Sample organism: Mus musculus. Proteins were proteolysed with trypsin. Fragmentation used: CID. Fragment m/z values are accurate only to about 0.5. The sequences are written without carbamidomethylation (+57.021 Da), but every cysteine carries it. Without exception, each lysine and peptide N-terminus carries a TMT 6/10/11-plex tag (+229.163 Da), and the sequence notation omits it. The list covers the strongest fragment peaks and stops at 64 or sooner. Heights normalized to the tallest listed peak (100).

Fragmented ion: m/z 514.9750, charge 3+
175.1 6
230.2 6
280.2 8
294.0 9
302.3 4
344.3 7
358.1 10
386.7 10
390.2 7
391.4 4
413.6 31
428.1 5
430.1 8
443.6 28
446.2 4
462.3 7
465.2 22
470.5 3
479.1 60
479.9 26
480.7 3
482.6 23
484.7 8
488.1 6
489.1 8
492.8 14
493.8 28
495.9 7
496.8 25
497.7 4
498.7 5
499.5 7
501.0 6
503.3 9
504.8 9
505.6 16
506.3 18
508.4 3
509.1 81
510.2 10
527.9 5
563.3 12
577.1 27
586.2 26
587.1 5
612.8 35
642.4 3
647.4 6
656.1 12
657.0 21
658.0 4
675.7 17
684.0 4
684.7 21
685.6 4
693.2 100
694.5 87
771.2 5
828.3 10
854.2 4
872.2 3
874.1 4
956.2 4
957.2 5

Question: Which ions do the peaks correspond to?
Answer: y1 +R (175.1), y4 +ASG (390.2), y5 +V (489.1), y6 +P (586.2), y8 +NA (771.2), y9 +G (828.3), y10 +Q (956.2), b2++ +KQ (358.1), b4++ +GN (443.6), b6++ +AP (527.9), b7++ +V (577.1), b8++ +A (612.8), b9++ +S (656.1), b10++ +G (684.7), b10-H2O++ (675.7), y6++ or b1++ (294.0), b5++ or y10++ (479.1), precursor-H2O+++ (509.1)

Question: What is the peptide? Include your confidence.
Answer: KQGNAPVASGR
Est. probability: 0.99
Other candidates: -

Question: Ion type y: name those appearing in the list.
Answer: y1, y4, y5, y6, y8, y9 and y10.

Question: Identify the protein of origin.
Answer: DnaJ homolog subfamily C member 14 (Dnajc14, Q921R4), residues 411 to 421.

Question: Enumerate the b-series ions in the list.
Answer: b2, b4, b6, b7, b8, b9 and b10.

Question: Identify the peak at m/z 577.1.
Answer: That peak, m/z 577.1, is b7++: the first 7 residues (KQGNAPV), charge 2+.